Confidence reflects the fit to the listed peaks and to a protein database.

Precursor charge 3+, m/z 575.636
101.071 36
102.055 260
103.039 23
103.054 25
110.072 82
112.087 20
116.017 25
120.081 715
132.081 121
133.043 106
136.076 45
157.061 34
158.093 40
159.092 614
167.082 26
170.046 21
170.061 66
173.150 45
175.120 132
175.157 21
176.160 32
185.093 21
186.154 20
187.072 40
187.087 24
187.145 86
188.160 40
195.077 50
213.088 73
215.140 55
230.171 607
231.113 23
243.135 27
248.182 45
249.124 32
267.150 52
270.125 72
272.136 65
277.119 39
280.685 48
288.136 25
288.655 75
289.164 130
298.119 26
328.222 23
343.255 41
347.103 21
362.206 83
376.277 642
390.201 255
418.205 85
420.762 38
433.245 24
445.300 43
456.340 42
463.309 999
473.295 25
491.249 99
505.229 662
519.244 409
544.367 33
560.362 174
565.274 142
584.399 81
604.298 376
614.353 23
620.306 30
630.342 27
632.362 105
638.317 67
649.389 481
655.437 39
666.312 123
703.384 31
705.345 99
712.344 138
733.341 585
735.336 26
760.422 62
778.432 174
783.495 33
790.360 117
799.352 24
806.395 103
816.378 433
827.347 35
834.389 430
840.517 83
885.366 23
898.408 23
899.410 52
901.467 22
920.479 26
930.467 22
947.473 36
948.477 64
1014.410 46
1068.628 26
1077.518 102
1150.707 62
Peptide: [+229.1629]-C[+57.0215]DVETLEWSK[+229.1629]
Match probability: 99%
Modifications: a TMT 6/10/11-plex tag on the N-terminus, carbamidomethylation on C1 and a TMT 6/10/11-plex tag on K10 | Intensity explained: 60% | From protein: Acyl-CoA synthetase short-chain family member 3, mitochondrial (ACSS3, Q9H6R3) | Organism: Homo sapiens | Measured neutral mass: 1723.886 Da | Residues the ladder does not order: none
Peak labels:
102.055	E immonium
133.043	C(cam) immonium
159.092	W immonium
187.145	int. TL-CO
215.140	int. TL
230.171	intact tag
243.135	int. LE
362.206	a1
376.277	y1
390.201	b1
445.300	y2-H2O
463.309	y2
505.229	b2
604.298	b3
632.362	y3-NH3
649.389	y3
705.345	a4
733.341	b4
760.422	y4-H2O
778.432	y4
806.395	a5
816.378	b5-H2O
834.389	b5
947.473	b6

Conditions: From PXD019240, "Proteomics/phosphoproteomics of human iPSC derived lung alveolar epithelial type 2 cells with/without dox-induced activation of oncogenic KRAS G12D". Sample: Homo sapiens. Digest: trypsin. Mass spectrometer used: Q Exactive HF-X. The peak lists were processed by MaxQuant, which moves fragments of known charge to their 1+ m/z.